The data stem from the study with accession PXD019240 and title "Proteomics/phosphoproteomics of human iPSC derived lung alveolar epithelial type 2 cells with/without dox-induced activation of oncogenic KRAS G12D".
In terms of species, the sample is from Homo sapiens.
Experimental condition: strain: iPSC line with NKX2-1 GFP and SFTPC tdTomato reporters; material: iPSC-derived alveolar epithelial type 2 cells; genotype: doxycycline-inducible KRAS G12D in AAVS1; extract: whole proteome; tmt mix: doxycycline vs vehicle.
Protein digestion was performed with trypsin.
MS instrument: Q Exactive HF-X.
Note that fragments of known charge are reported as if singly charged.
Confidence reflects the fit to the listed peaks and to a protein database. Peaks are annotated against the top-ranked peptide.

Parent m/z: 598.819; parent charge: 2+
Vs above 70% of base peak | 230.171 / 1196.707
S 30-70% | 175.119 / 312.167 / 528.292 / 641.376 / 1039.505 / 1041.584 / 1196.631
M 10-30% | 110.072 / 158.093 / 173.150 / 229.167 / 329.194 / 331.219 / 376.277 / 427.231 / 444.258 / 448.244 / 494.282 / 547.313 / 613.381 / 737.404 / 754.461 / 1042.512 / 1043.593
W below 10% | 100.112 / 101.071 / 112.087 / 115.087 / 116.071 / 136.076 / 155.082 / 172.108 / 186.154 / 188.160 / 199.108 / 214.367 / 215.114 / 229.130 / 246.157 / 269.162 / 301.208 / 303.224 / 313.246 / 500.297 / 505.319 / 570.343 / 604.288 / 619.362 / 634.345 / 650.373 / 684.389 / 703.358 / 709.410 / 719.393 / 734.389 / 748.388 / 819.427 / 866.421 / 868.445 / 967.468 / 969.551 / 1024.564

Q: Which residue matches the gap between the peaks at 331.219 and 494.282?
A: It works out to 163.063, which fits tyrosine (Y) (residue mass 163.063).

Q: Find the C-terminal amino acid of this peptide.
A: Arginine (R).

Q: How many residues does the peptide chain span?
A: Residues: 9.

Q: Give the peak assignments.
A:
  175.119 y1 +R
  329.194 y3 +PG
  604.288 y6 +GSM
  703.358 y7 +V
  866.421 y8 +Y
  331.219 b1 +[+229.1629]-T
  494.282 b2 +Y
  650.373 b4 +VG
  737.404 b5 +S
  868.445 b6 +M
  158.093 y1-NH3
  215.114 y2-NH3
  312.167 y3-NH3
  719.393 b5-H2O
  303.224 a1
  709.410 a5
  1196.631 precursor
  112.087 imm. R-NH3
  136.076 imm. Y
  230.171 cleaved tag

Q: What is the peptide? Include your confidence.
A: [+229.1629]-TYVGSMPGR [high]